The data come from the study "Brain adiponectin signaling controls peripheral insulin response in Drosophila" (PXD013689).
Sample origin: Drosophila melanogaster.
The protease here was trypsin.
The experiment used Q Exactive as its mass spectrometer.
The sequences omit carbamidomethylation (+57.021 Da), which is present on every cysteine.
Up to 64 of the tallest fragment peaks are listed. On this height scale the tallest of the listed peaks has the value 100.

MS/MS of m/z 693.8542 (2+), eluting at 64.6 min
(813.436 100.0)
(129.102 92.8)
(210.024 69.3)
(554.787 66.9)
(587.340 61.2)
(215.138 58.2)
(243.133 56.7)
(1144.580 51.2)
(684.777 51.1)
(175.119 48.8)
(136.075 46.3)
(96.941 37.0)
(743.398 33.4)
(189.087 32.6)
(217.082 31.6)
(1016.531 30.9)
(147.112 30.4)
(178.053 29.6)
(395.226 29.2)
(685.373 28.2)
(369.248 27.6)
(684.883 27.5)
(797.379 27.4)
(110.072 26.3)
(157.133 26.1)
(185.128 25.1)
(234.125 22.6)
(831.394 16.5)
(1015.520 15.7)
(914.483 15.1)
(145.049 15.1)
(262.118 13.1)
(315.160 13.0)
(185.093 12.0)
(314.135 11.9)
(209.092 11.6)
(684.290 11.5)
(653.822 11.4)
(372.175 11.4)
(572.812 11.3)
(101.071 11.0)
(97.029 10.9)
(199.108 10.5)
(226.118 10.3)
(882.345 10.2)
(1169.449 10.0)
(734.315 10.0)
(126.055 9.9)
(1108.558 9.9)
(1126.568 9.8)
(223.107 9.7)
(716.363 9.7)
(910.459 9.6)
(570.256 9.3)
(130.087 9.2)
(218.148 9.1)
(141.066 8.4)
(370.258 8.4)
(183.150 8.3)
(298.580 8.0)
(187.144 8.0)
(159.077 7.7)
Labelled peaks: 813.436 is y7+ | 129.102 is y1-H2O+ | 587.340 is y5+ | 215.138 is a2+ | 243.133 is b2+ | 1144.580 is y10+ | 147.112 is y1+ | 1015.520 is y9+ | 914.483 is y8+ | 372.175 is b3+ | 1126.568 is y10-H2O+ | 130.087 is y1-NH3+
Sequence: IEETTPEPITEK
Certainty: confident, 99%
Modifications: none | Chemical formula: C60H99N13O24 | Theoretical neutral mass: 1385.6926 Da | Error: +0.9 ppm | Intensity explained: 33% | Cleavages seen: 6 of 11 | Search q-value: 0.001 | Species: Drosophila melanogaster | Neutral mass: 1385.694 Da